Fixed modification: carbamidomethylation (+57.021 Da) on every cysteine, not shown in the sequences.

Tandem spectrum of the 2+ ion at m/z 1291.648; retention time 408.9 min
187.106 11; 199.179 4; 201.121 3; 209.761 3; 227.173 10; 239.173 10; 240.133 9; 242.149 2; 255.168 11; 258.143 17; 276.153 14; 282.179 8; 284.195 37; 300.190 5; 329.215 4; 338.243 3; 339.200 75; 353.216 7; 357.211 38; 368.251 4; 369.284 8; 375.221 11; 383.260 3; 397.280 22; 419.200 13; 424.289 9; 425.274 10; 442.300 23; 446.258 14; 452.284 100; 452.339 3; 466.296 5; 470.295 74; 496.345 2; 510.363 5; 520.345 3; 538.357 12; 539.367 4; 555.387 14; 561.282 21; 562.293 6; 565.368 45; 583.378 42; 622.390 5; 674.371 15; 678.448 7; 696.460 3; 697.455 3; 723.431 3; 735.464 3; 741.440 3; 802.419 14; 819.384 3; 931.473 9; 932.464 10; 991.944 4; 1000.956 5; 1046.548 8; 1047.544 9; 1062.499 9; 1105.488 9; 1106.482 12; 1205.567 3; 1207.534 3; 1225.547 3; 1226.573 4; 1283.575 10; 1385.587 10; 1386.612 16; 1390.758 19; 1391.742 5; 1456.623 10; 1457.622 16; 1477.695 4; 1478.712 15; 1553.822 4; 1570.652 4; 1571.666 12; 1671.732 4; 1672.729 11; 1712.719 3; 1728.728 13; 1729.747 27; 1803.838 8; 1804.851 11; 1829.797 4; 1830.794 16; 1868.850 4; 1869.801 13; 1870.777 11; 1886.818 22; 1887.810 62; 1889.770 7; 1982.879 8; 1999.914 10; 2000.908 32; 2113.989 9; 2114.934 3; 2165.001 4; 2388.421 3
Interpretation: SVIGLIIGTGTNACYMEQLDAVEK (almost certain, 99%)
Mods: only the fixed ones; Intensity explained: 61%; Cleavages seen: 21 of 23; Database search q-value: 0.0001; Protein: Phosphotransferase (TRIADDRAFT_50939, B3S8Y6); Position in protein: 174-197; Neutral mass: 2581.281 Da
Marked peaks:
* 276.15 = y2 +EK
* 375.22 = y3 +V
* 446.26 = y4 +A
* 561.28 = y5 +D
* 674.37 = y6 +L
* 802.42 = y7 +Q
* 931.47 = y8 +E
* 1062.50 = y9 +M
* 1225.55 = y10 +Y
* 1385.59 = y11 +C
* 1456.62 = y12 +A
* 1570.65 = y13 +N
* 1671.73 = y14 +T
* 1728.73 = y15 +G
* 1829.80 = y16 +T
* 1886.82 = y17 +G
* 1999.91 = y18 +I
* 187.11 = b2 +SV
* 300.19 = b3 +I
* 357.21 = b4 +G
* 470.30 = b5 +L
* 583.38 = b6 +I
* 696.46 = b7 +I
* 258.14 = y2-18
* 1869.80 = y17-17
* 1982.88 = y18-17
* 991.94 = y18-17(2+)
* 282.18 = b3-18
* 339.20 = b4-18
* 452.28 = b5-18
* 565.37 = b6-18
* 678.45 = b7-18
* 735.46 = b8-18
* 329.22 = a4
* 442.30 = a5
* 555.39 = a6
* 199.18 = int(LI-28)
* 227.17 = int(LI)
* 242.15 = int(QL)
* 284.20 = int(IGL)
* 383.26 = int(VIGL)
* 397.28 = int(IGLI)
* 1457.62 = y12+i

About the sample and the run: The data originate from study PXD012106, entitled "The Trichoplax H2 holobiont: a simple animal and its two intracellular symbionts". The sample material stems from Trichoplax sp. H2. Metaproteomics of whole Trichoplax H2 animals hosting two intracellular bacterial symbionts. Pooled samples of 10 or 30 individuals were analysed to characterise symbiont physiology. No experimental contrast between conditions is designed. Experimental condition: material: whole animals. Digested with trypsin. Spectra from Q Exactive, fragmentation method HCD.